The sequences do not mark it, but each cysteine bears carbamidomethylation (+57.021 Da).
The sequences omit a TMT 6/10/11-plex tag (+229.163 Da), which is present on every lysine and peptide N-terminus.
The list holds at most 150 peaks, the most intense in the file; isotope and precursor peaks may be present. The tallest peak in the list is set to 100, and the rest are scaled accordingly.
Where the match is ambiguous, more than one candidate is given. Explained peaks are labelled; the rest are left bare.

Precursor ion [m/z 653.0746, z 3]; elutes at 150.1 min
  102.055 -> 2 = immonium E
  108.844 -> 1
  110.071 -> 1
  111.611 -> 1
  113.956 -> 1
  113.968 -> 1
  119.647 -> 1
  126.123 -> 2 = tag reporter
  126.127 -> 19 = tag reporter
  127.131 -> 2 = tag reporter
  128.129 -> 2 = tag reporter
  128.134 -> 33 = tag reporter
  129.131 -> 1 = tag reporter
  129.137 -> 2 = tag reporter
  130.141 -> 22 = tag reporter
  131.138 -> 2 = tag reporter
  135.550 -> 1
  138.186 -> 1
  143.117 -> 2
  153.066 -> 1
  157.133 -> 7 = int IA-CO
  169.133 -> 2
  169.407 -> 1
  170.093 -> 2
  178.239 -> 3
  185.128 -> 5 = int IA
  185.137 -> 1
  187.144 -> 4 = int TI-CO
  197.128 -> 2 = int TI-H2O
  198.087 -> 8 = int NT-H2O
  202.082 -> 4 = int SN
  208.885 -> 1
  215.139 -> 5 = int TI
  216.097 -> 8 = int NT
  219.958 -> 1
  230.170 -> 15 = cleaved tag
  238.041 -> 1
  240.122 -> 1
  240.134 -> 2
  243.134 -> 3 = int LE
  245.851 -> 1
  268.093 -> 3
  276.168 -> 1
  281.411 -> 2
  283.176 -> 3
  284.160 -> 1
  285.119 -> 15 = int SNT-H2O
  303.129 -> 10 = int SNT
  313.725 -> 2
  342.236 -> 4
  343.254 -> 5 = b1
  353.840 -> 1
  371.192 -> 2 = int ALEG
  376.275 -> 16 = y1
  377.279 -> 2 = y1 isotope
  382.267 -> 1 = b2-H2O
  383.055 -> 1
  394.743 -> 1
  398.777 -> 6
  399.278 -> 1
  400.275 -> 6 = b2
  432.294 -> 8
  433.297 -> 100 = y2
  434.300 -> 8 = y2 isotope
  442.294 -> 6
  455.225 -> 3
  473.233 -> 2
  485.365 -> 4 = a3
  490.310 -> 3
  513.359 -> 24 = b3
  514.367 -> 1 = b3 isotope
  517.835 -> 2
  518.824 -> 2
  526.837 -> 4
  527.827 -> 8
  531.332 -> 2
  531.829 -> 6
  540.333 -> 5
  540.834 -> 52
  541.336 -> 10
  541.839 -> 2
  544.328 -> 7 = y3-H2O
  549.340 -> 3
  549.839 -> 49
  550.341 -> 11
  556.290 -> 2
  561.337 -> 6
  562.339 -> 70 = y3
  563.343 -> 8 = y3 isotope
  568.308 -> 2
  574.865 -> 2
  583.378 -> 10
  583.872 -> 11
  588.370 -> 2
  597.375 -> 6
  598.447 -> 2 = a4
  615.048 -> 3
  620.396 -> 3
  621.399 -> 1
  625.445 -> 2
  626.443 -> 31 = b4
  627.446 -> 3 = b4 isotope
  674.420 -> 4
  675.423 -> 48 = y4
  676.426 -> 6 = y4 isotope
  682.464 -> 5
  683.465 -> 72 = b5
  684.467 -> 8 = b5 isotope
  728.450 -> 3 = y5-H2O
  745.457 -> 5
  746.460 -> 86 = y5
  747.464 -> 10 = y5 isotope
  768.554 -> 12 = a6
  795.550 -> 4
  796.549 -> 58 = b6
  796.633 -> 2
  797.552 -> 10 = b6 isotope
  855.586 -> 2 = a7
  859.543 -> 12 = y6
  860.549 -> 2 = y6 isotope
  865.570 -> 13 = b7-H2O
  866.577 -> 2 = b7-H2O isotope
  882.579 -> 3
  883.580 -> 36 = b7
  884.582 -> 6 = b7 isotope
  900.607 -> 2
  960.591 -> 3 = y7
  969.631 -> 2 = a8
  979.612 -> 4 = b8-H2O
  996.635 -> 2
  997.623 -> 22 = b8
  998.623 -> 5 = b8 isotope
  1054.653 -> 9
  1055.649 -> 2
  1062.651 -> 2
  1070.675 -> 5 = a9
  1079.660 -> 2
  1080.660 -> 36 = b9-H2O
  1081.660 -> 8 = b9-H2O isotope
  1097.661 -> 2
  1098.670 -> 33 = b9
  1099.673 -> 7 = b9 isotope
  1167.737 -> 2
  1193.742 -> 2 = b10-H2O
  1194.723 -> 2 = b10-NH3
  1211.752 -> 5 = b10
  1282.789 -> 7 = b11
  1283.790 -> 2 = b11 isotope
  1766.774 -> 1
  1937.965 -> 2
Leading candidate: LGLLGLSNTIALEGK, very high
Modifications: only the fixed ones
Chemical formula: C83[13C]8H159N19[15N]2O25
Error: -0.3 ppm
Matched intensity: 75%
Bond coverage: 14 of 14
Species: Felis catus
Neutral mass: 1956.202 Da
Residues whose order the peaks leave open: none

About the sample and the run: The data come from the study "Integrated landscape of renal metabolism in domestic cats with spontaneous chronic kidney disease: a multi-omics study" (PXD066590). Sample species: Felis catus. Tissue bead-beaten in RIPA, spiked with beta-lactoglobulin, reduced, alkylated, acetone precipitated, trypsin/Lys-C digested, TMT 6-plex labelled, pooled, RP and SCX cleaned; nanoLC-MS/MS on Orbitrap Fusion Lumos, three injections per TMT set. The sample: material: kidney medulla. Protease for the digest: trypsin. Instrument of acquisition: Orbitrap Fusion Lumos.